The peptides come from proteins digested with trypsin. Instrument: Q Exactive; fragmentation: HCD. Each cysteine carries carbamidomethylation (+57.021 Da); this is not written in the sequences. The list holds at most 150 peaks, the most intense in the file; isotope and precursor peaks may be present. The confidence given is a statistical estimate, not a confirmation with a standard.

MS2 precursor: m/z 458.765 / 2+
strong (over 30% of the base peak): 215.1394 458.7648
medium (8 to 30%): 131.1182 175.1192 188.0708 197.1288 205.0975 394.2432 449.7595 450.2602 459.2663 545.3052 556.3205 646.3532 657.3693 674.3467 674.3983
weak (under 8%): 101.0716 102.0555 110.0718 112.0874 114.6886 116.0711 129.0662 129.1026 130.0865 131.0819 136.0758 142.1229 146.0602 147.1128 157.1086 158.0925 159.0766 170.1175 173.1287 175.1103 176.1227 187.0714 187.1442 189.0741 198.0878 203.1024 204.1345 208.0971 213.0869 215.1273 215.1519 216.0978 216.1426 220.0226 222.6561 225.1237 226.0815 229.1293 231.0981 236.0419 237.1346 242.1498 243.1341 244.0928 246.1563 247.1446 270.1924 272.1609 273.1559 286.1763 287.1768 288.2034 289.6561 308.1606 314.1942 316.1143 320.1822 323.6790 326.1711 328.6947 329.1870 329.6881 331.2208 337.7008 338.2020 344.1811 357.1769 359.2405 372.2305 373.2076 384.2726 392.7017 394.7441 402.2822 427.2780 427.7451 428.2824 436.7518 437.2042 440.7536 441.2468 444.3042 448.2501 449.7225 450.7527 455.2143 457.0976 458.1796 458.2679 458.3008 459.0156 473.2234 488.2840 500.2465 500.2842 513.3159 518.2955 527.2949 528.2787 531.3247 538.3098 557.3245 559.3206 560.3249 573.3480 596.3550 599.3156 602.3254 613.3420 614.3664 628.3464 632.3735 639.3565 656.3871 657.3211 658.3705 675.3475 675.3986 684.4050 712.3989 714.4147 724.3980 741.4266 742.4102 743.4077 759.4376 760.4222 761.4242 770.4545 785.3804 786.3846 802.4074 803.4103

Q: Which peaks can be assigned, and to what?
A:
a1 102.0555
immonium R-NH3 112.0874
y1-H2O 157.1086
y1-NH3 158.0925
y1 175.1192
y1+i 176.1227
int TE-CO 203.1024
int TE-H2O 213.0869
a2 215.1394
a2+i 216.1426
b2-H2O 225.1237
int TE 231.0981
b2 243.1341
int LR 270.1924
y4(2+) 287.1768
y2-NH3 314.1942
b3-H2O 326.1711
y5-H2O(2+) 328.6947
y5-NH3(2+) 329.1870
y5-NH3(2+)+i 329.6881
y2 331.2208
y5(2+) 337.7008
y5(2+)+i 338.2020
b3 344.1811
y6(2+) 394.2432
y6(2+)+i 394.7441
y3-NH3 427.2780
y3-NH3+i 428.2824
y3 444.3042
precursor-H2O(2+) 449.7595
precursor-H2O(2+)+i 450.2602
b4-H2O 455.2143
precursor(2+) 458.7648
precursor(2+)+i 459.2663
b4 473.2234
int TELR 500.2842
y4-NH3 556.3205
y4-NH3+i 557.3245
y4 573.3480
y5-H2O 656.3871
y5-NH3 657.3693
y5-NH3+i 658.3705
y5 674.3983
y5+i 675.3986
a6 714.4147
b6-H2O 724.3980
b6 742.4102
b6+i 743.4077
y6-NH3 770.4545

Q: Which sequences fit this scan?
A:
  EITELRR: 99%

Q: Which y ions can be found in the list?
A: y1, y2, y3, y4, y5 and y6.

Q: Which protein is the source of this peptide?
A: Keratin, type I cytoskeletal 10 (KRT10, P13645), residues 364 to 370 (not unique: other genes encoding it, 1).